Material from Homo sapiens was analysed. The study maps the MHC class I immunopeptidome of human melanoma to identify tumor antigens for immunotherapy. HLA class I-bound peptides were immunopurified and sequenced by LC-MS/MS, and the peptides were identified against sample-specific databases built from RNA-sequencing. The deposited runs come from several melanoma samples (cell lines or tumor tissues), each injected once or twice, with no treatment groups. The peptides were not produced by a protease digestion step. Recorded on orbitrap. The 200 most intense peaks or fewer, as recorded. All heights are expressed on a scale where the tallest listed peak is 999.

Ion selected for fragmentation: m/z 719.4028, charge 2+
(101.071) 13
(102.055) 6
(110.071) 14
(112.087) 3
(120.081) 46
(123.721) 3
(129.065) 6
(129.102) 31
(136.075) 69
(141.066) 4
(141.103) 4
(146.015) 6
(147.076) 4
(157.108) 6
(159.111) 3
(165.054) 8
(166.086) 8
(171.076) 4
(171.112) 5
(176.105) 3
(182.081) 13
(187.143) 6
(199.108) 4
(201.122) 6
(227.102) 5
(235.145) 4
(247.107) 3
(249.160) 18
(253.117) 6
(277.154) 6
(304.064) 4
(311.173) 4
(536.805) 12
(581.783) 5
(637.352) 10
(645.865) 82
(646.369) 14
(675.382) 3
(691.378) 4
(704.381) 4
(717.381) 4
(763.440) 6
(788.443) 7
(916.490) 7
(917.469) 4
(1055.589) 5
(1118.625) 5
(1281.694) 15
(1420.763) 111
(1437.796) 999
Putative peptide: RYVQQLQRLSF
Certainty: 60%
Close rivals: other, 40%
Observed mass: 1436.791 Da
Explained peaks: 166.086: y1, 253.117: y2, 763.440: y6, 1118.625: y9, 1281.694: y10, 788.443: b6, 916.490: b7, 536.805: b8++, 1055.589: b8-NH3, 1437.796: prec, 101.071: Q immonium, 112.087: R-NH3 immonium, 120.081: F immonium, 136.075: Y immonium